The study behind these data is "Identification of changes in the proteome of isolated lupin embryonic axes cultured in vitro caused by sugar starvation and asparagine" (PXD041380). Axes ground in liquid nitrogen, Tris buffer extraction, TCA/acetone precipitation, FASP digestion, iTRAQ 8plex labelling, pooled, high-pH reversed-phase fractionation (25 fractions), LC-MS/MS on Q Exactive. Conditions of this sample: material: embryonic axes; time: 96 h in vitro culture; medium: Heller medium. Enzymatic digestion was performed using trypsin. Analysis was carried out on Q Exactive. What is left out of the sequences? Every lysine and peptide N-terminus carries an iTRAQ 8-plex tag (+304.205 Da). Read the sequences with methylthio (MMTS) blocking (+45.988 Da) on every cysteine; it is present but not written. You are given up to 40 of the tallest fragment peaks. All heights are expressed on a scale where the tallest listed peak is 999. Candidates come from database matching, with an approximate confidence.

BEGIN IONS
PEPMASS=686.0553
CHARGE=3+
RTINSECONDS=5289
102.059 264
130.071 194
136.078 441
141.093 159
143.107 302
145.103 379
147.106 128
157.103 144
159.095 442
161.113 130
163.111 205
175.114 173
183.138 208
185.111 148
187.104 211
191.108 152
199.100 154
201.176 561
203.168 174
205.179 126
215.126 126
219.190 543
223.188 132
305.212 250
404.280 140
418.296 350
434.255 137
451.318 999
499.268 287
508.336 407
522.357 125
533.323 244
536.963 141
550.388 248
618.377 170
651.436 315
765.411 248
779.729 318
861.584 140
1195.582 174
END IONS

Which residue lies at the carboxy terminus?
Lysine (K)

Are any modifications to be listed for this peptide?
Yes, namely oxidation on M4.

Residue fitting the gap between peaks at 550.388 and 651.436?
Delta = 101.048; match: threonine (T) (residue mass 101.048).

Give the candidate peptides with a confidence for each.
* IAEM[Oxidation]VSEDPLTVK - 99%

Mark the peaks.
whole tag: 305.212
b1+: 418.296
y1+: 451.318
y2+: 550.388
b3+: 618.377
y3+: 651.436
b4+: 765.411
b8+: 1195.582

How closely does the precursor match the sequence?
The deviation from the calculated m/z of 686.0534 is +2.8 ppm.